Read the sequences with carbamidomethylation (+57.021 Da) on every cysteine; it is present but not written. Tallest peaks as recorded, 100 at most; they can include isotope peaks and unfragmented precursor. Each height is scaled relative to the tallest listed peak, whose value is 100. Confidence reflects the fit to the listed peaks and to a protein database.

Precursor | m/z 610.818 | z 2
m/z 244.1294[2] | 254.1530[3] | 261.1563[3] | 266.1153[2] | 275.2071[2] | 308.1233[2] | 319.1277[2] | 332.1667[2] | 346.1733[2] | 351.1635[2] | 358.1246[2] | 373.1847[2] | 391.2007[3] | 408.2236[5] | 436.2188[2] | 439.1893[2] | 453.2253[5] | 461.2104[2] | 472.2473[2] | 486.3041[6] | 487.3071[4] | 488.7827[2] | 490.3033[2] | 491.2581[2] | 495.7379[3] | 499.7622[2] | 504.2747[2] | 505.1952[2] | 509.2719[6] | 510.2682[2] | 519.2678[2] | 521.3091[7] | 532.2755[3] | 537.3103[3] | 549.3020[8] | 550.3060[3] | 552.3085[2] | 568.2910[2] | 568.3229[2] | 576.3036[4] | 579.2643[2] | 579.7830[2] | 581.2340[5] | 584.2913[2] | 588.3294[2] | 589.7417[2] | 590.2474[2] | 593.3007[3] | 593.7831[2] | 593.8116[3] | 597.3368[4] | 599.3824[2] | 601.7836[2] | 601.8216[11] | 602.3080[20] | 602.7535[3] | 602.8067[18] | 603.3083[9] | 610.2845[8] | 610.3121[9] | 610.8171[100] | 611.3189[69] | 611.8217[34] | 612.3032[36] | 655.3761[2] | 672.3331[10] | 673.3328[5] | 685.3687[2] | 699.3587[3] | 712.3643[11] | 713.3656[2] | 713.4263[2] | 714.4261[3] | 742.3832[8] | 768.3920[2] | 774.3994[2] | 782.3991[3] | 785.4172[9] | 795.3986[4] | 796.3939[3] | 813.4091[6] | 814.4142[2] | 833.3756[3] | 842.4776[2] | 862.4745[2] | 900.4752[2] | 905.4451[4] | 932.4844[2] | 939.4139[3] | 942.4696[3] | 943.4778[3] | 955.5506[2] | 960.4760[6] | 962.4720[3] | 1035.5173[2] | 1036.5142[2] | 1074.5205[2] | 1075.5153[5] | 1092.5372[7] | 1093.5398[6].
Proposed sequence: KGSYLYTFNK 0.99
PTMs: none
Elemental formula: C58H85N13O16
Matched intensity: 66%
Bond coverage: 8 of 9
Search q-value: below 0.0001
Observed mass: 1219.621 Da
Stretches of unproven order: S3-Y4
Fragment assignments: y2-NH3 = 244.1294 | y2 = 261.1563 | GSY internal = 308.1233 | y3-NH3 = 391.2007 | y3 = 408.2236 | b4 = 436.2188 | y4-H2O = 491.2581 | y4 = 509.2719 | a5 = 521.3091 | b5-NH3 = 532.2755 | b5 = 549.3020 | b5 iso1 = 550.3060 | p-H2O^2 = 601.8216 | p-NH3^2 = 602.3080 | p-NH3^2 iso1 = 602.8067 | p-NH3^2 iso2 = 603.3083 | p^2 = 610.8171 | p^2 iso1 = 611.3189 | p^2 iso2 = 611.8217 | y5 = 672.3331 | y5 iso1 = 673.3328 | b6 = 712.3643 | b6 iso1 = 713.3656 | y6-NH3 = 768.3920 | y6 = 785.4172 | b7-H2O = 795.3986 | b7 = 813.4091 | b7 iso1 = 814.4142 | a8 = 932.4844 | b8-H2O = 942.4696 | b8-H2O iso1 = 943.4778 | b8 = 960.4760 | y8 = 1035.5173 | y8 iso1 = 1036.5142 | b9 = 1074.5205 | y9-NH3 = 1075.5153 | y9 = 1092.5372 | y9 iso1 = 1093.5398

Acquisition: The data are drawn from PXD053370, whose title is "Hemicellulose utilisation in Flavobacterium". Source organism: Flavobacterium sp. F52. Proteins were digested with trypsin. Measurements were performed with Orbitrap Fusion as the instrument.